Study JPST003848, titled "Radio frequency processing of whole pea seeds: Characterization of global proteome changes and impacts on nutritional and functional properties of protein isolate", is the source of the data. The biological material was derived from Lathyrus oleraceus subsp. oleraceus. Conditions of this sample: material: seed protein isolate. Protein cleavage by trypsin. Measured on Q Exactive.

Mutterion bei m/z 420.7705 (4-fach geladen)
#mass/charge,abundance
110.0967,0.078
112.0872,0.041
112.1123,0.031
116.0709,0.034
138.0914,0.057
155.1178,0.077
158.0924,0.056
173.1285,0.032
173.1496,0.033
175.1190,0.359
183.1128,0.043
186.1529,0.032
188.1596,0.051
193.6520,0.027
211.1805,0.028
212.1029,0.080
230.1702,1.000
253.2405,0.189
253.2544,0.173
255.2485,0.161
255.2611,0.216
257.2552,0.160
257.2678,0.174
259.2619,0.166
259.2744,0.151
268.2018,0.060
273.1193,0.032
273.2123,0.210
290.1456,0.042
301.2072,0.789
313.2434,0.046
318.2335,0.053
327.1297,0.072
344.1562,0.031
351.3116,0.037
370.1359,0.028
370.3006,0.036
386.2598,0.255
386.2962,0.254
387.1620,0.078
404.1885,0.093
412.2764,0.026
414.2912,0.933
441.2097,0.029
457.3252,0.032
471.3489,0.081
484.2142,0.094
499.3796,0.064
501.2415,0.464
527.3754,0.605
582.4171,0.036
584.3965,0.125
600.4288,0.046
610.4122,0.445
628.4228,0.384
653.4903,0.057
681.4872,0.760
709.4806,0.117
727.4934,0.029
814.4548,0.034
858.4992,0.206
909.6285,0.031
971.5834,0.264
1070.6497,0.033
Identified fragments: 112.09 [immonium R-NH3], 155.12 [internal T(-18.01)V-CO], 158.09 [y1-NH3], 175.12 [y1], 183.11 [internal T(-18.01)V], 212.10 [internal PN], 230.17 [whole tag], 273.12 [y2-NH3], 273.21 [a1], 290.15 [y2], 301.21 [b1], 327.13 [internal PND], 386.30 [a2], 387.16 [y3-NH3], 404.19 [y3], 414.29 [b2], 471.35 [internal LK(+229.16)], 484.21 [y4-NH3], 499.38 [a3], 501.24 [y4], 527.38 [b3], 582.42 [a4], 610.41 [b4], 681.49 [a5], 709.48 [b5], 858.50 [y5], 971.58 [y6], 1070.65 [y7]
Best candidate: (+229.16)-AILT(-18.01)VLK(+229.16)PNDR
Confidence: 0.80
Measured neutral mass: 1679.053 Da